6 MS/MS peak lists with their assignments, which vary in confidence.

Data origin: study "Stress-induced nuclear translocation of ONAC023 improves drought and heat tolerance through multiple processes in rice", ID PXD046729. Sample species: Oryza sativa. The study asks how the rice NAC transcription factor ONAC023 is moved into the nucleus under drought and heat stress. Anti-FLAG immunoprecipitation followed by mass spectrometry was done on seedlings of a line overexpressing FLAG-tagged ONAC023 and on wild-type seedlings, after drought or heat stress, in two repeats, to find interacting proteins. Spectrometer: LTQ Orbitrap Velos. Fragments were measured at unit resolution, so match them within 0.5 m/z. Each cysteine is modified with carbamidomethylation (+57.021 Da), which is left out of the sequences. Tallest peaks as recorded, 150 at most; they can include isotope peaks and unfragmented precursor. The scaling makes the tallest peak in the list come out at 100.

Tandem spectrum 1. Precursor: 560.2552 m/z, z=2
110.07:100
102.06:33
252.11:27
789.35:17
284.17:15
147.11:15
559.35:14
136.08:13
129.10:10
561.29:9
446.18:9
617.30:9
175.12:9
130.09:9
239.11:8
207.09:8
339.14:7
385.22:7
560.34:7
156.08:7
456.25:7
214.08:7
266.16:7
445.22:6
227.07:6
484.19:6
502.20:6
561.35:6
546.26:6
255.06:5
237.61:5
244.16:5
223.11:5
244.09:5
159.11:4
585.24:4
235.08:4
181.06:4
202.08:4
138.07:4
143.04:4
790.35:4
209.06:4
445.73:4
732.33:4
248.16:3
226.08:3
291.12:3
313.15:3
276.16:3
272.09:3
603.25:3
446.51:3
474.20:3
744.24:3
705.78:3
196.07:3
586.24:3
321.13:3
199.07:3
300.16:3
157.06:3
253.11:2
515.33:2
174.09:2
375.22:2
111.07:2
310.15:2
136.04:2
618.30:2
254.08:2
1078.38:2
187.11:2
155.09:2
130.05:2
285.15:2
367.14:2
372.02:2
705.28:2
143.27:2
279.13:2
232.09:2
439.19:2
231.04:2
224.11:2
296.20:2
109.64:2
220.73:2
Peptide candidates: no confident match
Observed mass: 1118.496 Da

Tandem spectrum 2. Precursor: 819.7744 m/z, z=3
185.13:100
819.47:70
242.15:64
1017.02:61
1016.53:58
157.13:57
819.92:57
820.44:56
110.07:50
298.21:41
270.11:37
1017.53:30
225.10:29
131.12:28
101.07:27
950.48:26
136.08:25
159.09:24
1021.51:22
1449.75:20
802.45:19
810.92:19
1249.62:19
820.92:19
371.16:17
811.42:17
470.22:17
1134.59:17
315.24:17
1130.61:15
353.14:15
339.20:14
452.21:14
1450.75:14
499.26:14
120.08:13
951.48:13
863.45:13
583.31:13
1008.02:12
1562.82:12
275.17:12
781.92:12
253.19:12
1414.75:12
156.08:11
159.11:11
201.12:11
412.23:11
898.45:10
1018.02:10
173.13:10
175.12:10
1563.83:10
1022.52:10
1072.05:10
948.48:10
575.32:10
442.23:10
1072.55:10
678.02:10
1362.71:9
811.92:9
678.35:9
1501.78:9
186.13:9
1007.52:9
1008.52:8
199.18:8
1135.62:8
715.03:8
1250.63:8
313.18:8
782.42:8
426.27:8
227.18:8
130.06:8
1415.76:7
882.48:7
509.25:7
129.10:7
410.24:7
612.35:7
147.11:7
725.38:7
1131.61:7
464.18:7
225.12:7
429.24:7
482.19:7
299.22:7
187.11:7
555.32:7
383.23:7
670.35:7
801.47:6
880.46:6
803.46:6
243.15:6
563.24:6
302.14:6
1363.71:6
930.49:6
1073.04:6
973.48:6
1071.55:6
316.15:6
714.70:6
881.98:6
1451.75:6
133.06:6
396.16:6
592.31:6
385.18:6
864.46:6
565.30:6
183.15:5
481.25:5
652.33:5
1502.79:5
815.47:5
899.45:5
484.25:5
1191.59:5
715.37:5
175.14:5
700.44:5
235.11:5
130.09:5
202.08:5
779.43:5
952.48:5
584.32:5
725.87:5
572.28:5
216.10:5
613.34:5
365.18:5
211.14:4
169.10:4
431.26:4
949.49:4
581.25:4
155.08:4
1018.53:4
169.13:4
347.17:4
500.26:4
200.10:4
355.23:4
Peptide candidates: no confident match
Observed mass: 2456.301 Da

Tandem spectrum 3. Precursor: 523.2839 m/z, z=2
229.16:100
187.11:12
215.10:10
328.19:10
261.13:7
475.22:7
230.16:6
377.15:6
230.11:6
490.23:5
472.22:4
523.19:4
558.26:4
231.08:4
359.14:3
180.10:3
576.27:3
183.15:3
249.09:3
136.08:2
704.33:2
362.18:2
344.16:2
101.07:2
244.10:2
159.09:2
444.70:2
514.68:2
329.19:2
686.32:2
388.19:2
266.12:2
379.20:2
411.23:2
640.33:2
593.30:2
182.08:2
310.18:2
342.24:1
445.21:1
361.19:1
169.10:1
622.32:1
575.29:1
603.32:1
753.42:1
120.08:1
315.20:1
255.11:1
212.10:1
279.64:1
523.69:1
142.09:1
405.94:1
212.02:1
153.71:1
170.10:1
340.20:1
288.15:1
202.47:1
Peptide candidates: no reliable match
Observed mass: 1044.553 Da

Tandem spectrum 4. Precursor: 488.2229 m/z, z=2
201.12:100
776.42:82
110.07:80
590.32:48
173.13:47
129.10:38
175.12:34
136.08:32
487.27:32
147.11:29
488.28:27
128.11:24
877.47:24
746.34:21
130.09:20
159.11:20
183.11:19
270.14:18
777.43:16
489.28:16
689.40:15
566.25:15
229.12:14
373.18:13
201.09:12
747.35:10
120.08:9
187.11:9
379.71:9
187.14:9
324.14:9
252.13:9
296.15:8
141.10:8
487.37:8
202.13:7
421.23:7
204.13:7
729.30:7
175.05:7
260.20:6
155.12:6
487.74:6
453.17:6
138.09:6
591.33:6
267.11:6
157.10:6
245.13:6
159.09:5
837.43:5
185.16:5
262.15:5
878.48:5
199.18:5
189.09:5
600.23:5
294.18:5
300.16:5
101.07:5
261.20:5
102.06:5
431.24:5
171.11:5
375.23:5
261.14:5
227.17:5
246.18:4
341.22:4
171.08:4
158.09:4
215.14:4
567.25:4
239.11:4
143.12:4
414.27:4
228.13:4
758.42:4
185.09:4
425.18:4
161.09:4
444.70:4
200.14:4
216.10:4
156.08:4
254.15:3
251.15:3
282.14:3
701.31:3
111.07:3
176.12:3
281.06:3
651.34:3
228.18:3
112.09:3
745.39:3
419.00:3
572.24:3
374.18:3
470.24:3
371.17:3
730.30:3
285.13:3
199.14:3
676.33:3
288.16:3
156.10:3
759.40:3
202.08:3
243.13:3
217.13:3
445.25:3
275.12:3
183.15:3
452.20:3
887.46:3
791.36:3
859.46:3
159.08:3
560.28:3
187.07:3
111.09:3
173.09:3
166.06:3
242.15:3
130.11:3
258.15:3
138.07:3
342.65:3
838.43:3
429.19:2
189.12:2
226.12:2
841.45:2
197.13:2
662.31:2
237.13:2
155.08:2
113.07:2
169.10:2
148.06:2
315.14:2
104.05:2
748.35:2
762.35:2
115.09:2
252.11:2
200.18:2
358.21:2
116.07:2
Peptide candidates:
1. PTWHT(ph)PR as its M+1 isotope 0.95
Modifications: phosphorylation on T5; Molecular formula: C41H60N13O13P; Theoretical neutral mass: 973.4171 Da; Backbone bonds with an ion: 5 of 6; Observed mass: 974.431 Da (M+1 peak)
What each peak is: H immonium (110.07), W immonium (159.11), y1 (175.12), b2 (199.18), y3 (453.17), y4 (590.32), y4 13C (591.33), y5 (776.42), y5 13C (777.43), y6 (877.47), y6 13C (878.48)

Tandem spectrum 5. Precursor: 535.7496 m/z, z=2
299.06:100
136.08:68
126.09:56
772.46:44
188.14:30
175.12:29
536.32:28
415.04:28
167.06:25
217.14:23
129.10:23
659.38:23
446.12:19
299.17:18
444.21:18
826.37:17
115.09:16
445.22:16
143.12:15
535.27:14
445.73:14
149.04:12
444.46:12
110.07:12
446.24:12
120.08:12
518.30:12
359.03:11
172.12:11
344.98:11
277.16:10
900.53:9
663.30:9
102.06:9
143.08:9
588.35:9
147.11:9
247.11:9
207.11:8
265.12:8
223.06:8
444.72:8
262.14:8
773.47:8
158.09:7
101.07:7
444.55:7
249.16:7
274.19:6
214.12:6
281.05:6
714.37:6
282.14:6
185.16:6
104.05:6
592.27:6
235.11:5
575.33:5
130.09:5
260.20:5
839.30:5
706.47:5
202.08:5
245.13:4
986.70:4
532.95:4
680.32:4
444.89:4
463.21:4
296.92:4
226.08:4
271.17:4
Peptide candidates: unassigned
Observed mass: 1069.485 Da

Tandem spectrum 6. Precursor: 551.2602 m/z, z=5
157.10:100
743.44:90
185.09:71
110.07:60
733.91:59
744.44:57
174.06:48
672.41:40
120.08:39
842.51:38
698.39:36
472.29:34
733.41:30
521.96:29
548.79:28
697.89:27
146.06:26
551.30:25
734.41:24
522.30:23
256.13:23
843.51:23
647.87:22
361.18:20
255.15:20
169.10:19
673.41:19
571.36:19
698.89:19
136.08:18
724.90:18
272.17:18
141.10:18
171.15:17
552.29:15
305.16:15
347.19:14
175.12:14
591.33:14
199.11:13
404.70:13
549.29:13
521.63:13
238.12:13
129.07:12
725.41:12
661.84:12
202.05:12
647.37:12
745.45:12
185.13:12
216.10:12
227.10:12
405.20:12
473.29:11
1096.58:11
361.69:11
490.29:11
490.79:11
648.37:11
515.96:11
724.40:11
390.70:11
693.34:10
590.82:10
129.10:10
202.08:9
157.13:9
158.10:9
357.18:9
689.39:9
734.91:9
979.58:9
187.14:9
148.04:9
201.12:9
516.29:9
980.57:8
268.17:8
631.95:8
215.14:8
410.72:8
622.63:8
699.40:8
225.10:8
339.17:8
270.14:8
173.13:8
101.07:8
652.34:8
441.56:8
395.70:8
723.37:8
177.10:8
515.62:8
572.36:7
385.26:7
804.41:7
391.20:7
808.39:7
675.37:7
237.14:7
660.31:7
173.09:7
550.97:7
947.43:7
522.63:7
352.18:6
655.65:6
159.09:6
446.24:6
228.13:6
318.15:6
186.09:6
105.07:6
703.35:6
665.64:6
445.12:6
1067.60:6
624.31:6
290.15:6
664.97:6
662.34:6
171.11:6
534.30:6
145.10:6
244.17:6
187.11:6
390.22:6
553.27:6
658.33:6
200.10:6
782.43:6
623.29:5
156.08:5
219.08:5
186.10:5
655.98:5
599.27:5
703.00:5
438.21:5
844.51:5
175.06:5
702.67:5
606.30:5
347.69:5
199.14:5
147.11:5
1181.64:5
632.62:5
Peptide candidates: unknown
Observed mass: 2751.265 Da